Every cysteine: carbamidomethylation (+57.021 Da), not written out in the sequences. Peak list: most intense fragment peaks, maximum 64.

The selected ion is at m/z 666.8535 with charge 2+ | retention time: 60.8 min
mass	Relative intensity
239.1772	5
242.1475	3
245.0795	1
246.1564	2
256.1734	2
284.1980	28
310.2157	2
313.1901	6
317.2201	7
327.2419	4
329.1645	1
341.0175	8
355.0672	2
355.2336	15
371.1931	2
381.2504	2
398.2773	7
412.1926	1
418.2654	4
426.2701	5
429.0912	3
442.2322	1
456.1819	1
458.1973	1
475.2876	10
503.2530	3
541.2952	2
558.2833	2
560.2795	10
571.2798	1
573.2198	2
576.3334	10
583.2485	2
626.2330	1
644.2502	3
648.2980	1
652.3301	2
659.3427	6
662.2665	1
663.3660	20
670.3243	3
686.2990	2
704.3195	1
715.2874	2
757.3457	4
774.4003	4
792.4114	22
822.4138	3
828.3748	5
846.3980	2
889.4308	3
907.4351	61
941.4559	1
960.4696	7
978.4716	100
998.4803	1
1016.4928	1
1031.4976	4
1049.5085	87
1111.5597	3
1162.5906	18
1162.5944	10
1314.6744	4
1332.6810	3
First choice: GILAADESTGTIGK, confident, 99%
Elemental formula: C56H97N15O22 | Explained intensity: 76% | Bond coverage: 10 of 13 | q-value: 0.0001 | Precursor neutral mass: 1331.692 Da | Order not shown by the fragments: G1-I2, I12-K14
Labelled peaks: 284.1980 b_3, 317.2201 y_3, 355.2336 b_4, 371.1931 int(LAAD), 398.2773 a_5, 418.2654 y_4, 426.2701 b_5, 475.2876 y_5, 541.2952 b_6, 576.3334 y_6, 652.3301 b_7-H2O, 663.3660 y_7, 774.4003 y_8-H2O, 792.4114 y_8, 889.4308 y_9-H2O, 907.4351 y_9, 960.4696 y_10-H2O, 978.4716 y_10, 998.4803 b_11-H2O, 1016.4928 b_11, 1031.4976 y_11-H2O, 1049.5085 y_11, 1111.5597 b_12-H2O, 1162.5944 y_12

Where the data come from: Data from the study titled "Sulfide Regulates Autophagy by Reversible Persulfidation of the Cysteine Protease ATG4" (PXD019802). Sampled organism(s): Arabidopsis thaliana. The study asks whether hydrogen sulfide controls autophagy in Arabidopsis through persulfidation of the cysteine protease ATG4. For proteomics, leaves of soil-grown wild-type plants sprayed with water or abscisic acid (ABA) for 0, 3 and 6 h were enriched for persulfidated proteins. Three biological replicates were analysed by DDA and SWATH-MS. Sample conditions: genotype: wild type; material: leaf; treatment: abscisic acid; time: 3 h; medium: soil; extract: persulfidated proteins (tag-switch, streptavidin enrichment). Protein cleavage by trypsin. What were the spectra measured on? TripleTOF 5600.